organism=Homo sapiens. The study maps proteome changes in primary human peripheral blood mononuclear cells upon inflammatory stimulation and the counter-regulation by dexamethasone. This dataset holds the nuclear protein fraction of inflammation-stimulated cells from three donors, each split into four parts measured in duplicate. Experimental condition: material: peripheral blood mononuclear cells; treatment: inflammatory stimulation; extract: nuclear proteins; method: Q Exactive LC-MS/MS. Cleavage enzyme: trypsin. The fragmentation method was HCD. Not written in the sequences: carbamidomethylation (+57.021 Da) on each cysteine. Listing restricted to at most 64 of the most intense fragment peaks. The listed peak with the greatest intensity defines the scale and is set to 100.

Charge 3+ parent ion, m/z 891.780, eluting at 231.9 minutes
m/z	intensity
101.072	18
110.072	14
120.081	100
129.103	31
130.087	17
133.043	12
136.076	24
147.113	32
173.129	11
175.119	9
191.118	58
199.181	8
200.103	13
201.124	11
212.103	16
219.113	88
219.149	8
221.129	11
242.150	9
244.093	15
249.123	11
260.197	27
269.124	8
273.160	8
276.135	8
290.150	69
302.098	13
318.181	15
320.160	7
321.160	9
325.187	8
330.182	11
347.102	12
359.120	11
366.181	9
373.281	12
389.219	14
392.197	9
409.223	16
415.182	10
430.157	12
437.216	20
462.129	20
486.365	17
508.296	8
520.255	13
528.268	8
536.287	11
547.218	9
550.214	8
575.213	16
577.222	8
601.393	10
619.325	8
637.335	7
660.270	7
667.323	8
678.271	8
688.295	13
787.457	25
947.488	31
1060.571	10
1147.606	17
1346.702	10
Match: AFAFVTFADDQIAQSLCGEDLIIK at M+1, probable, 85%
Calculated monoisotopic mass: 2671.3204 Da; Cleavages seen: 15 of 23; Source protein: TAR DNA-binding protein 43 (TARDBP, Q13148); Taxon: Homo sapiens; Residues the ladder does not order: A1-F2, F7-I12, A13-Q14, G18-E19
Fragment ions: imm F (120.08); b2 (219.11); b3 (290.15); a2 (191.12); y1 (147.11); y1-H2O (129.10); y8 (947.49); y2 (260.20); y7 (787.46); internal CGED (462.13); b4 (437.22); imm Q (101.07); y10 (1147.61); y4 (486.37); y1-NH3 (130.09); a4 (409.22); internal DQ (244.09); internal AFV (318.18); internal AQ (200.10); internal ADD (302.10); y3 (373.28); imm C(cam) (133.04); internal CGE (347.10); internal ADDQ (430.16); internal TF-CO (221.13); internal VT-CO (173.13); internal DDQ (359.12); b5 (536.29); internal TF (249.12); internal VT (201.12); y9 (1060.57); internal GEDL (415.18); y12 (1346.70); y5 (601.39); internal FAF (366.18); internal QI (242.15); b6-H2O (619.33); b6 (637.34); internal TFA (320.16)